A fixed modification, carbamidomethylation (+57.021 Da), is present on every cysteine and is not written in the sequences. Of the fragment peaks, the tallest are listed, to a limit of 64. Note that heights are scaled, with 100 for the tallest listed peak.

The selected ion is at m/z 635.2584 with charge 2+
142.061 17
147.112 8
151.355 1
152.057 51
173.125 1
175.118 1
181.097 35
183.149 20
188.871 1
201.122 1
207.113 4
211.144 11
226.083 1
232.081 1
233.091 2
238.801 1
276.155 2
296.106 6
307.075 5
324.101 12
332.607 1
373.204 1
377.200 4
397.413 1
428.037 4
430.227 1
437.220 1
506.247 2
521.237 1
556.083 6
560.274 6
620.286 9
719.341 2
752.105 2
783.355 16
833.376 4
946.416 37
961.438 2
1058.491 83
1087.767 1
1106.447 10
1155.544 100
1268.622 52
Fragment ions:
  147.112 y1 +K
  276.155 y2 +E
  377.200 y3 +T
  506.247 y4 +E
  620.286 y5 +N
  783.355 y6 +Y
  946.416 y7 +Y
  1106.447 y8 +C
  324.101 b2 +YC
  296.106 a2
Call: YCYYNETEK
Match confidence: confident
PTMs: only the fixed ones | Theoretical neutral mass: 1268.5020 Da | Mass error: +0.2 ppm | Intensity explained: 20% | Bond coverage: 8 of 8 | From protein: RNA cytidine acetyltransferase (nath-10, O01757) | Residues: 103-111 | Taxon: Caenorhabditis elegans | Order not fixed by the main ion series: none

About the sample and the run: The sample derives from Caenorhabditis elegans. Conditions of this sample: material: whole worm lysate, RNA bait pulldown; time: gravid adult; medium: NGM plates with E. coli HB101. Proteins were subjected to digestion with trypsin. Measured on Q Exactive. Peaks come from MaxQuant's processed lists, in which most multiply charged fragments are given as 1+.